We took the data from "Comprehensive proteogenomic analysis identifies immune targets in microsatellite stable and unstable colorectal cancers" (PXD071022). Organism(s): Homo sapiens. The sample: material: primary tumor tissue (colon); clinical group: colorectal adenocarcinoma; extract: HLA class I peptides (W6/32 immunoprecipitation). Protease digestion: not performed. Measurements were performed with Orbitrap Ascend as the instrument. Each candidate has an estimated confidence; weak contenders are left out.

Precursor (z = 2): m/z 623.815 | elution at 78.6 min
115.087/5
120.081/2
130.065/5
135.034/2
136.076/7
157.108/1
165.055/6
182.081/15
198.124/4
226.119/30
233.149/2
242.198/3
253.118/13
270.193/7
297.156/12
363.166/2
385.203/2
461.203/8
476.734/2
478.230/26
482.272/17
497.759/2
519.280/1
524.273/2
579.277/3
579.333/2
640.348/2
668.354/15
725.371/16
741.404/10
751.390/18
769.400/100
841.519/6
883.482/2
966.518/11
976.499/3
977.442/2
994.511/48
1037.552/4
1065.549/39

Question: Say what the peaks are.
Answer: 182.081 -> y1, 253.118 -> y2, 478.230 -> y4, 579.277 -> y5, 977.442 -> y8, 270.193 -> b2, 482.272 -> b4, 668.354 -> b5, 769.400 -> b6, 385.203 -> b6^2, 994.511 -> b8, 497.759 -> b8^2, 1065.549 -> b9, 363.166 -> y3-H2O, 461.203 -> y4-NH3, 751.390 -> b6-H2O, 976.499 -> b8-H2O, 524.273 -> b9-H2O^2, 242.198 -> a2, 741.404 -> a6, 966.518 -> a8, 1037.552 -> a9, 198.124 -> internal PQ-CO, 226.119 -> internal PQ, 297.156 -> internal PQA, 136.076 -> immonium Y

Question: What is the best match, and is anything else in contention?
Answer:
- RIPDWTPQAY (0.99)

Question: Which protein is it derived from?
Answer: N-sulphoglucosamine sulphohydrolase (SGSH, P51688), residues 206 to 215.

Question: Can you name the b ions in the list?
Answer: b2, b4, b5, b6, b8 and b9.

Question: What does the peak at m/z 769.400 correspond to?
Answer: m/z 769.400, ion b6, the first 6 residues (RIPDWT), charge 1+.